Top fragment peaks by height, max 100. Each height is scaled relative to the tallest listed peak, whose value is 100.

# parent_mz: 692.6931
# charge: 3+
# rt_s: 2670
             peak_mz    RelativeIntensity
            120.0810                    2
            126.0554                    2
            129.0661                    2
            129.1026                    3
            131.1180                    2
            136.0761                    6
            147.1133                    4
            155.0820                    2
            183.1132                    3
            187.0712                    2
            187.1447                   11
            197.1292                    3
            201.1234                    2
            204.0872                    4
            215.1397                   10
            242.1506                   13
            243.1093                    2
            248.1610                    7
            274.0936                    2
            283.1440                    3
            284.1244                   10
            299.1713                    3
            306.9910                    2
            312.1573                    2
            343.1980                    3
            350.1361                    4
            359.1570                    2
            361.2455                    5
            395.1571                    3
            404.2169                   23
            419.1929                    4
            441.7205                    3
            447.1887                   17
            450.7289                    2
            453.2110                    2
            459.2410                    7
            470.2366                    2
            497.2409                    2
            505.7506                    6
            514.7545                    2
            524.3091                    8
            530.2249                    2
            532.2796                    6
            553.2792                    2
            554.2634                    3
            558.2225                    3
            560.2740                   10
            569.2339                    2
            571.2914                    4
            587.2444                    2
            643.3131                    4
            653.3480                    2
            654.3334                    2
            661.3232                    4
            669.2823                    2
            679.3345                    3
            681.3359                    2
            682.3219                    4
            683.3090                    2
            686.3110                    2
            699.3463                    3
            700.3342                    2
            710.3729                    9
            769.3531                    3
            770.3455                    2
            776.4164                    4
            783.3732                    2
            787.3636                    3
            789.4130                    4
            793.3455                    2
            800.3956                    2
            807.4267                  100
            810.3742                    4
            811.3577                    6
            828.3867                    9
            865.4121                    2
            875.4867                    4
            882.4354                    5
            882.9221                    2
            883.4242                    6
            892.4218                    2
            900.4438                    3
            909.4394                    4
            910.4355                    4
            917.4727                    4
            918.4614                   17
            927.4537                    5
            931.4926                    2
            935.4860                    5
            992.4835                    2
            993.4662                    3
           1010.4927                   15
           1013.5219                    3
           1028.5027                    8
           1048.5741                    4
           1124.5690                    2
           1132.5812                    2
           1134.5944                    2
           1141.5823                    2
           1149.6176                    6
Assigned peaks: b2 (129.0661) | y1-H2O (129.1026) | imm. Y (136.0761) | y1 (147.1133) | internal PG (155.0820) | internal VT-H2O (183.1132) | internal GE (187.0712) | internal TL-CO (187.1447) | internal TL-H2O (197.1292) | internal VT (201.1234) | internal TL (215.1397) | b3 (242.1506) | y2 (248.1610) | internal PGE (284.1244) | b4 (299.1713) | internal TLQ (343.1980) | internal GEY (350.1361) | internal TQE (359.1570) | y3 (361.2455) | y7 2+ (404.2169) | internal PGEY (447.1887) | b6-NH3 (453.2110) | y8-H2O 2+ (459.2410) | b6 (470.2366) | y4 (524.3091) | b7-H2O (553.2792) | b7-NH3 (554.2634) | internal PGEYI (560.2740) | y5 (653.3480) | internal PGEYIT (661.3232) | b8-H2O (681.3359) | b8-NH3 (682.3219) | b8 (699.3463) | y6 (710.3729) | y7-H2O (789.4130) | a9 (800.3956) | y7 (807.4267) | b9-H2O (810.3742) | b9-NH3 (811.3577) | b9 (828.3867) | b10-H2O (909.4394) | b10-NH3 (910.4355) | y8-H2O (917.4727) | y8-NH3 (918.4614) | b10 (927.4537) | y8 (935.4860) | b11-H2O (1010.4927) | b11 (1028.5027) | y9 (1048.5741) | b12-NH3 (1124.5690) | y10-NH3 (1132.5812) | b12 (1141.5823) | y10 (1149.6176)
Suggested sequence: GALGGNTQEVTLQPGEYITK (0.99)
Error: +1.9 ppm
Intensity explained: 76%
From protein: Pancreatic adenocarcinoma up-regulated factor (ZG16B, Q96DA0)
Location: 66-85
Organism: Homo sapiens
Observed mass: 2075.057 Da
Stretches of unproven order: G1-A2, G5-N6, T7-Q8

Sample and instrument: The analysed material came from Homo sapiens. Precursor fragmentation: HCD.